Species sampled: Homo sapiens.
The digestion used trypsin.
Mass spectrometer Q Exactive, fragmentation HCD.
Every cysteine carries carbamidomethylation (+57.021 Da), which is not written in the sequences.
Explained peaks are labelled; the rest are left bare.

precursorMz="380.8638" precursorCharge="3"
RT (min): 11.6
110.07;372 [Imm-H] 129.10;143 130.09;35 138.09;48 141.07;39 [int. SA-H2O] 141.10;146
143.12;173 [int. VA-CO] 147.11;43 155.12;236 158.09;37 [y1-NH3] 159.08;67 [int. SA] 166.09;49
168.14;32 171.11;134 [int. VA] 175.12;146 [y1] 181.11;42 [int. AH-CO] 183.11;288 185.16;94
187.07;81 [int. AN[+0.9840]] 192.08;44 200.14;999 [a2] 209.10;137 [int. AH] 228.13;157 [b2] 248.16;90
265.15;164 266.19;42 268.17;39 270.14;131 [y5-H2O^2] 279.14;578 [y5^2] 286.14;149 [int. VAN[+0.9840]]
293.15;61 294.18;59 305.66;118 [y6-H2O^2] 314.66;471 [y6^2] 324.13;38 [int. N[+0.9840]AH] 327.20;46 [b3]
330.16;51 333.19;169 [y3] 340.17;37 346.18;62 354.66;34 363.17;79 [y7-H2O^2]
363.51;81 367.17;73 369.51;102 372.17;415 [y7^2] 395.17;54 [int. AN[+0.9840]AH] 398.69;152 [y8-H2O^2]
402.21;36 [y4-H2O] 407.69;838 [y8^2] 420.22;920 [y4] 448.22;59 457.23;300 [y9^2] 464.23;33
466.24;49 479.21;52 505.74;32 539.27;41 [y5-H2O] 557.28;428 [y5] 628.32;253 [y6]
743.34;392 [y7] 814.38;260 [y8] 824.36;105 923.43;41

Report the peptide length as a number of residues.
11 residues long.

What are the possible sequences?
NLVAN[+0.9840]AHSSAR (confident)

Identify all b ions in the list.
b2 and b3.